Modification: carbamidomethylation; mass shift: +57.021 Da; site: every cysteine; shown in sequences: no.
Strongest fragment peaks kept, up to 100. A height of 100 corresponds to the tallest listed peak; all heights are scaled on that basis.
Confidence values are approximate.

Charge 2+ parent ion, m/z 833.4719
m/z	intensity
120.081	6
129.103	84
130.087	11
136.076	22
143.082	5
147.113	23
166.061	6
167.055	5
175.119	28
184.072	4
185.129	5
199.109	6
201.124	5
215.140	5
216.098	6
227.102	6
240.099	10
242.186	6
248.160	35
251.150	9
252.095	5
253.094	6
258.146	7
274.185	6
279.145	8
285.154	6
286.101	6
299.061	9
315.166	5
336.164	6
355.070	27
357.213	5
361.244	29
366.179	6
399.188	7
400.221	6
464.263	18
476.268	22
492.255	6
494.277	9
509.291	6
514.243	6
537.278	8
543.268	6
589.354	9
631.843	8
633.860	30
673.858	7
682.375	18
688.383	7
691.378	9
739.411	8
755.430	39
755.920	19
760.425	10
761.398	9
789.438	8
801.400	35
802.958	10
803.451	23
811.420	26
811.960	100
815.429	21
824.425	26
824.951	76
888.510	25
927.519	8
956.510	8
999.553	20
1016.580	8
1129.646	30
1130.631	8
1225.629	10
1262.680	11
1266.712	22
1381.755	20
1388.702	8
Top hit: [+43.0058]-IKDHLQNGKLDLTK [medium]
Annotation: a1 (129.103), p-NH3²⁺ (824.951), y13²⁺ (755.430), y2 (248.160), y10 (1129.646), y11²⁺ (633.860), y3 (361.244), y8 (888.510), y1 (147.113), y11 (1266.712), y4 (476.268), y12 (1381.755), y9-NH3 (999.553), y12-H2O²⁺ (682.375), y1-NH3 (130.087), b13²⁺ (760.425), y5 (589.354), y12²⁺ (691.378), int(HL) (251.150), b6-NH3 (761.398), y9 (1016.580), b4 (537.278), b3 (400.221), int(KL) (242.186), int(DH) (253.094), int(DHL) (366.179), int(LT) (215.140), int(KLD) (357.213)

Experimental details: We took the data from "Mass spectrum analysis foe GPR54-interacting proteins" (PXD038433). organism=Mus musculus. Sample details: strain: RAW264.7; material: macrophage cell line whole-cell lysate; time: 20 minutes; extract: anti-Gpr54 immunoprecipitation, on-bead tryptic digest. enzyme=trypsin. The spectra come from Q Exactive, and fragmentation was by HCD.